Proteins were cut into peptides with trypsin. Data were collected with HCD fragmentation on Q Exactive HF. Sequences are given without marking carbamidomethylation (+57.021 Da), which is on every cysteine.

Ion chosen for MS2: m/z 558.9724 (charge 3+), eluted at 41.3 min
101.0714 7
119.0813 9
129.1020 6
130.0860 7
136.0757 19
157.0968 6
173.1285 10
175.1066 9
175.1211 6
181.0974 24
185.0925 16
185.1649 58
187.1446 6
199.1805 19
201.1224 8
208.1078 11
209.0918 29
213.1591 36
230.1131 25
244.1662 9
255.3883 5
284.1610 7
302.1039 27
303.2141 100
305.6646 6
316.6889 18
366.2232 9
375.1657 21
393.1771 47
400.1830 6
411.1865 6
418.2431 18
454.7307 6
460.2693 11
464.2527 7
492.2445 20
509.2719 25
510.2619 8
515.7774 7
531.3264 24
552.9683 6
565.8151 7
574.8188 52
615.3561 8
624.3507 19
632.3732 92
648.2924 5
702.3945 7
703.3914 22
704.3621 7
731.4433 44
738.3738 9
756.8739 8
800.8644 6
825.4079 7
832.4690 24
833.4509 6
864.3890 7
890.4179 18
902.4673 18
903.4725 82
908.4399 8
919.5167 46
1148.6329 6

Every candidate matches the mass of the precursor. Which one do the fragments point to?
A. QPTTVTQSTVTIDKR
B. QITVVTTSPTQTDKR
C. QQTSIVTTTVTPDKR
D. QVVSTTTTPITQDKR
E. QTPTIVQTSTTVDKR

Result: A, QPTTVTQSTVTIDKR. How many b and y ions does each candidate match? 13 for A, 3 for B, 3 for C, 3 for D and 5 for E.

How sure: 99%
Fragment matches: 101.0714 a1 | 173.1285 int. TV-28 | 175.1211 y1 | 201.1224 int. TV | 208.1078 b2-18 | 209.0918 b2-17 | 230.1131 int. TQ | 303.2141 y2 | 316.6889 y5^2+ | 366.2232 y6^2+ | 411.1865 b4-17 | 418.2431 y3 | 460.2693 y8^2+ | 509.2719 b5-18 | 510.2619 b5-17 | 515.7774 y9-17^2+ | 531.3264 y4 | 552.9683 parent-18^3+ | 565.8151 y10-18^2+ | 574.8188 y10^2+ | 615.3561 y5-17 | 624.3507 y11^2+ | 632.3732 y5 | 731.4433 y6 | 738.3738 b7-18 | 825.4079 b8-18 | 919.5167 y8 | 1148.6329 y10